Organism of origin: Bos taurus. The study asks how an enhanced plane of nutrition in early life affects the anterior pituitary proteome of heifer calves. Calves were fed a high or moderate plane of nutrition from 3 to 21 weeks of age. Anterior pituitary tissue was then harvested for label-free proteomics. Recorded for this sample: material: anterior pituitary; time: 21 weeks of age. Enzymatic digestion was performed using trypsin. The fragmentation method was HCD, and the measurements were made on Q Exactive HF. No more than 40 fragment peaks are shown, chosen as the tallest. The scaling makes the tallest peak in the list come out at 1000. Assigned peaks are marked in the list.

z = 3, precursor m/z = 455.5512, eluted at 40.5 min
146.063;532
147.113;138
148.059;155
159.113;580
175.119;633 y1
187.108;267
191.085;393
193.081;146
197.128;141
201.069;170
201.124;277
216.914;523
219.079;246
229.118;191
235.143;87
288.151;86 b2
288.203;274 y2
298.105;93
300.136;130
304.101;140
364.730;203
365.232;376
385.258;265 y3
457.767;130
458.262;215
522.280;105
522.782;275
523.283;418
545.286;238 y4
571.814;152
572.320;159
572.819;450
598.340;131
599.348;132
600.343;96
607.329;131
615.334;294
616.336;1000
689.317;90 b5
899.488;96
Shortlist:
  RMWQSMC(cam)PLR, secure
Modifications: carbamidomethylation on C7
Calculated monoisotopic mass: 1363.6312 Da
Explained intensity: 16%
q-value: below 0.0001
Organism: Bos taurus